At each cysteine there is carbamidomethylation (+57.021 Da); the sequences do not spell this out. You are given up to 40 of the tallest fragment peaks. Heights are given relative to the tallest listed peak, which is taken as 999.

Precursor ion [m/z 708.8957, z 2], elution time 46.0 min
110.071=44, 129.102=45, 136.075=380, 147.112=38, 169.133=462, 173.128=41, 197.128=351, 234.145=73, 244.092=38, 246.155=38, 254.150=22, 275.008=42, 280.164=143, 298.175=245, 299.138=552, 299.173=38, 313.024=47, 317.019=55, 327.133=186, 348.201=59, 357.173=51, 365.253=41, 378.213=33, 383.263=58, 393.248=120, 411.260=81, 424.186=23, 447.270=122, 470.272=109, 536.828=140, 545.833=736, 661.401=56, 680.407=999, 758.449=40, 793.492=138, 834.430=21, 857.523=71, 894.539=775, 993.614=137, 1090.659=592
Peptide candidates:
#1 YYPVTIPLHVSK | secure
PTMs: none
Elemental formula: C69H105N15O17
Intensity explained: 89%
Observed mass: 1415.777 Da
Stretches of unproven order: H9-V10
Peaks accounted for:
  110.071 immonium H
  129.102 y1-H2O+
  136.075 immonium Y
  147.112 y1+
  169.133 internal-PV-CO
  197.128 internal-PV
  234.145 y2+
  280.164 internal-PVT-H2O
  298.175 internal-PVT
  299.138 a2+
  327.133 b2+
  348.201 internal-PLH
  411.260 internal-PVTI
  424.186 b3+
  447.270 internal-PLHV
  470.272 y4+
  536.828 y10-H2O++
  545.833 y10++
  680.407 y6+
  793.492 y7+
  834.430 b7+
  894.539 y8+
  993.614 y9+
  1090.659 y10+

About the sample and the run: The sample analysed here came from Homo sapiens. Ions fragmented via HCD.